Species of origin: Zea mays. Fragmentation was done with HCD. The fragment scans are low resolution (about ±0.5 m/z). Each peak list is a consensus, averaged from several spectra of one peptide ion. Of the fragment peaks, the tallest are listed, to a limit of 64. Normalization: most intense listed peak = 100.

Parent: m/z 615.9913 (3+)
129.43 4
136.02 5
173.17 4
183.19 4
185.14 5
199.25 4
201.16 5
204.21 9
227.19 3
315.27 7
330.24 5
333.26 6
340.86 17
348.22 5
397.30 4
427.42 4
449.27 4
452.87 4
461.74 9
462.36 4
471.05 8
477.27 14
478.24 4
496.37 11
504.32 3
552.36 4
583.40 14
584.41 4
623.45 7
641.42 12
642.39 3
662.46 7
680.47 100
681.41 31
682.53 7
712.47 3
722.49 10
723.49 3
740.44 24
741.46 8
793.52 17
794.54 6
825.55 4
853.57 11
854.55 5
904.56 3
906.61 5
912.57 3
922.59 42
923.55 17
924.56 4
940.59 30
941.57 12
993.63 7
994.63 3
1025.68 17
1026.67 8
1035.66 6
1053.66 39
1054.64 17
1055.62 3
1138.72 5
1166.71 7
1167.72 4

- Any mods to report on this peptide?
  No modification to report.

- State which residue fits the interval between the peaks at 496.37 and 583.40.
  The step is 87.03; serine (S) has residue mass 87.03 and matches it.

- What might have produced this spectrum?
  * EERPEVLSLLPSYEGK, probability 99%

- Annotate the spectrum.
  - y2, 204.21
- y3-H2O, 315.27
- y3, 333.26
- y6 2+, 340.86
- b7 2+, 427.42
- b8 2+, 471.05
- y4, 496.37
- y5, 583.40
- y5 M+1, 584.41
- b5, 641.42
- b5 M+1, 642.39
- y6-H2O, 662.46
- y6, 680.47
- y6 M+1, 681.41
- a6, 712.47
- b6-H2O, 722.49
- b6, 740.44
- b6 M+1, 741.46
- y7, 793.52
- a7, 825.55
- b7, 853.57
- b7 M+1, 854.55
- y8, 906.61
- b8-H2O, 922.59
- b8-H2O M+1, 923.55
- b8, 940.59
- b8 M+1, 941.57
- y9, 993.63
- y9 M+1, 994.63
- a9, 1025.68
- b9-H2O, 1035.66
- b9, 1053.66
- b9 M+1, 1054.64
- b10, 1166.71
- b10 M+1, 1167.72

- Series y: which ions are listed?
  y2, y3, y4, y5, y6, y7, y8 and y9.

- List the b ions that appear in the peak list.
  b5, b6, b7, b8, b9 and b10.